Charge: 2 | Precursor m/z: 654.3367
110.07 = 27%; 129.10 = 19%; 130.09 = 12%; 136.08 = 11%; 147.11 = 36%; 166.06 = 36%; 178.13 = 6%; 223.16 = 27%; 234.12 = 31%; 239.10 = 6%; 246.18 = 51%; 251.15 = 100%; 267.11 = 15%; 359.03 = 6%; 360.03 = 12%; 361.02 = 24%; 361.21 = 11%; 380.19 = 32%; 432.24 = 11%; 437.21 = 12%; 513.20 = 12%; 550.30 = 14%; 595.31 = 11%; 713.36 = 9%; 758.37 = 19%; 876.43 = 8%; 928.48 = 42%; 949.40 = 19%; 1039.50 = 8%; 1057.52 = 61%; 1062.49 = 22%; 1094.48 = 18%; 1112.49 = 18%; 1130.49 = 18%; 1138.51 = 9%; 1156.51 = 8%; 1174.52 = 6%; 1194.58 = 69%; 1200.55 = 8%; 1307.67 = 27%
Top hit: LHEGIYYADVK
Chance of being right: 0.99
Mods: none
Chemical formula: C61H90N14O18
Mass error: +2.4 ppm
Share of listed intensity explained: 75%
Bond coverage: 10 of 10
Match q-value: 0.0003
Protein: Uncharacterized protein (NVIE_016730, A0A060HR06)
Residues: 208-218
Protein's organism: Nitrososphaera viennensis
Neutral mass: 1306.659 Da
What each peak is:
110.07 → immonium H
129.10 → y(1)-H2O
130.09 → y(1)-NH3
136.08 → immonium Y
147.11 → y(1)
223.16 → a(2)
246.18 → y(2)
251.15 → b(2)
267.11 → internal HE
361.21 → y(3)
380.19 → b(3)
432.24 → y(4)
437.21 → b(4)
513.20 → internal YYAD
550.30 → b(5)
595.31 → y(5)
713.36 → b(6)
758.37 → y(6)
876.43 → b(7)
928.48 → y(8)
1039.50 → y(9)-H2O
1057.52 → y(9)
1062.49 → b(9)
1194.58 → y(10)
1307.67 → parent

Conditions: Sample source (organism): Nitrososphaera viennensis EN76. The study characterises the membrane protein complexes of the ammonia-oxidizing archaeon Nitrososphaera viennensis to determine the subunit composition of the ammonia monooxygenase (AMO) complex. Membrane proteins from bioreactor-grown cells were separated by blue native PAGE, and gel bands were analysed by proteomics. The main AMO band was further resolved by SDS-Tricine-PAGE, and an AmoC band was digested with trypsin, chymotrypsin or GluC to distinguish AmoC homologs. Conditions of this sample: strain: EN76; material: membrane fraction; medium: freshwater medium with ammonium chloride and pyruvate; setting: continuous bioreactor culture; extract: n-dodecyl-beta-D-maltoside solubilised membrane proteins, gel bands. Proteins were subjected to digestion with trypsin. Spectra were acquired on Q Exactive HF. Note that fragments of known charge are reported as if singly charged.